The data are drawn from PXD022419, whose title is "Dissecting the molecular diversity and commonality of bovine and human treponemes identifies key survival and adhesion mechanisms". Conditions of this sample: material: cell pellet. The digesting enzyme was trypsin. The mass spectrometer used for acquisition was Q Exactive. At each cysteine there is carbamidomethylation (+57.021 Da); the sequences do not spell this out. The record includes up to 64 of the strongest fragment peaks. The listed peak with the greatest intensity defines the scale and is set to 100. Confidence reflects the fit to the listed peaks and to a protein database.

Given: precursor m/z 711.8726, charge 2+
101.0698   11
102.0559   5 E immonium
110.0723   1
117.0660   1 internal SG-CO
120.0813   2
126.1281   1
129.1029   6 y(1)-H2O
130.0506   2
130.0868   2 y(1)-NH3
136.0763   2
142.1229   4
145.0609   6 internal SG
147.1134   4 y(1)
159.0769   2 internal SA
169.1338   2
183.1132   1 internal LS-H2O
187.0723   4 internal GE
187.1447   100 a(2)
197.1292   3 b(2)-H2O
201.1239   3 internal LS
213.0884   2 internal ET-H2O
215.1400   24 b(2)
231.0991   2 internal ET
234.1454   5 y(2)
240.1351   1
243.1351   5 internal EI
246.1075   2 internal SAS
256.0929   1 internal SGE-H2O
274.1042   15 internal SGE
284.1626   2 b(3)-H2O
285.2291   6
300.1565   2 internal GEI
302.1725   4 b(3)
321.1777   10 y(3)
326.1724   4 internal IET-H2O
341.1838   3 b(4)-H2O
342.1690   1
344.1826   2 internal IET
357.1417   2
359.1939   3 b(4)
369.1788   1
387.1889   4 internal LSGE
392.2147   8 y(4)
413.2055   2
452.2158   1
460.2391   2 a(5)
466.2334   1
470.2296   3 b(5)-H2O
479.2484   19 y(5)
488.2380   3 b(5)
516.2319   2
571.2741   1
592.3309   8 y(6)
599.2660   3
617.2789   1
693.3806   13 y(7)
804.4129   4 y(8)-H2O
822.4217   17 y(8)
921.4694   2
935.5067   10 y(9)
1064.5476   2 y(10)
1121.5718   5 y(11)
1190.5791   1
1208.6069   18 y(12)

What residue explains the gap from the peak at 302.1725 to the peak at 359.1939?
The step is 57.0214; glycine (G) has residue mass 57.0215 and matches it.

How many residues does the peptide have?
It contains 14 residues.

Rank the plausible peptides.
TLSGEIETLSASSK
P(correct): 99%

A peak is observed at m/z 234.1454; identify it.
m/z: 234.1454 | Ion: y(2) | Description: the last 2 residues (SK), charge 1+

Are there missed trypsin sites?
The peptide contains none.

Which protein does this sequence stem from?
Methyl-accepting chemotaxis protein (HMPREF9195_00600, A0AA87TFU6, Treponema medium), residues 560 to 573; it is shared, with other genes numbering 2.

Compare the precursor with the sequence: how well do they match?
Theory gives m/z 711.8698; the error is then +4.0 ppm.